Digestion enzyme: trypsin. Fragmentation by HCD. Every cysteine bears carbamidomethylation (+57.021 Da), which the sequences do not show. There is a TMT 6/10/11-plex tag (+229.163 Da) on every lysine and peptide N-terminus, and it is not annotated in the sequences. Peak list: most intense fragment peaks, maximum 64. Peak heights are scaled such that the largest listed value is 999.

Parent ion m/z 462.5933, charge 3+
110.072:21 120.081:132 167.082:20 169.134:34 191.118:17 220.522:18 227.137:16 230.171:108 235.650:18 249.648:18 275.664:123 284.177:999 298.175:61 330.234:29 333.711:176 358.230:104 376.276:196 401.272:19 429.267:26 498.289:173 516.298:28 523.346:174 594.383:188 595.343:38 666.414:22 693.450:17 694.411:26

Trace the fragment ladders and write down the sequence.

Precursor neutral mass is 1384.758 Da (m/z 462.5933, charge state 3+).

y series, reading in from the C-terminus, initial value water plus a proton (19.018):
y1 376.276: +357.258 = K(+229.16)
y2 523.346: +147.070 = F
y3 594.383: +71.037 = A
y4 693.450: +99.067 = V
From the final y ion to the whole peptide (MH+): 692.32 = an unresolved gap

The b series goes from the N-terminus, and its starting value is a proton (1.007):
b1 358.230: +357.223 = Q with the terminal +229.16
b2 429.267: +71.037 = A

Given the precursor mass, the b ion at 429.267 and the y ion at 693.450 break bonds that are 264.06 apart: an unresolved gap

Result: QA<gap 264.06>VAFK, incomplete where a mass is shown.

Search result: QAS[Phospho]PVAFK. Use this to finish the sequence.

264.06 = S[Phospho]P (calculated 264.051)
Total: 1384.752 Da calculated, 1384.758 Da from the precursor.

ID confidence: 99%
Explained peaks: y1 +K (376.28), y2 +F (523.35), y3 +A (594.38), y4 +V (693.45), b1 +Q (358.23), b2 +A (429.27), b3-H3PO4 (498.29), b4-H3PO4 (595.34), b5-H3PO4 (694.41), a1 (330.23), a2 (401.27), imm F (120.08), intact tag (230.17)